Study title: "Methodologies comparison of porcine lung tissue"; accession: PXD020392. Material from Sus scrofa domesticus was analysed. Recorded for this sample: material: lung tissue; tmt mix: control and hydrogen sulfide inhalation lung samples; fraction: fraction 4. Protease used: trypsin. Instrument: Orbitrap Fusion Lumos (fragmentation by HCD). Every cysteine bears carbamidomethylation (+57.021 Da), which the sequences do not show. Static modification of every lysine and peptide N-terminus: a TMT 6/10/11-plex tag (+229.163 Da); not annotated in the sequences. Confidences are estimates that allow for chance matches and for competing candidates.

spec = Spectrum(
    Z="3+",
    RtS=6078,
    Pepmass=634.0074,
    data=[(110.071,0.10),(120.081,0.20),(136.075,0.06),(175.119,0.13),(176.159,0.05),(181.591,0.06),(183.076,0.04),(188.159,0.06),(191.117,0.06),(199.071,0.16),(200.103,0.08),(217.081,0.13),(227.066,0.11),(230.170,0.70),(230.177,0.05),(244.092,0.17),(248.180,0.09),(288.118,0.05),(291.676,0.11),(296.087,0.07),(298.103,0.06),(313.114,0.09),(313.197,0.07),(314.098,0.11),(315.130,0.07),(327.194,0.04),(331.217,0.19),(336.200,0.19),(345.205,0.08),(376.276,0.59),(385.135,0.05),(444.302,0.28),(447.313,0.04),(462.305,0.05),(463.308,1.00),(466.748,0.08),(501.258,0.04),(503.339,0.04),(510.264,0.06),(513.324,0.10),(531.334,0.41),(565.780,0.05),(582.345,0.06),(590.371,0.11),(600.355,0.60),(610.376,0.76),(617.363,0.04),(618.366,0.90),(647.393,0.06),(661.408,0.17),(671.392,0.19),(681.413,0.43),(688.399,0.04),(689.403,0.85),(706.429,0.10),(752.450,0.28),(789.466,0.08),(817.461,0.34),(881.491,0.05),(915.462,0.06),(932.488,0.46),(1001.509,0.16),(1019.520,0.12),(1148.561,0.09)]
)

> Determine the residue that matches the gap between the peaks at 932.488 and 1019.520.
Here the gap is 87.032, a match for serine (S) with its residue mass of 87.032.

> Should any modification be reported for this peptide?
No, none.

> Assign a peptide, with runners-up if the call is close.
1) TLSSAQDSEAAFSK (confident, 99%)

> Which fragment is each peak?
120.081 imm F, 199.071 SE-H2O internal, 200.103 AQ internal, 217.081 SE internal, 230.170 whole tag, 244.092 QD internal, 288.118 SEA internal, 315.130 AQD internal, 331.217 b1, 376.276 y1, 444.302 b2, 463.308 y2, 503.339 a3, 513.324 b3-H2O, 531.334 b3, 590.371 a4, 600.355 b4-H2O, 610.376 y3, 618.366 b4, 661.408 a5, 671.392 b5-H2O, 681.413 y4, 689.403 b5, 752.450 y5, 789.466 a6, 817.461 b6, 881.491 y6, 915.462 b7-NH3, 932.488 b7, 1001.509 b8-H2O, 1019.520 b8, 1148.561 b9

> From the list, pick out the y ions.
y1, y2, y3, y4, y5 and y6.

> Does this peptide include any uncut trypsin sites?
There are none.

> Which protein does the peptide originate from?
Telomeric repeat-binding factor 2 (TERF2, A0A8D0SKZ3), residues 409 to 422 (not unique: other genes encoding it, 3).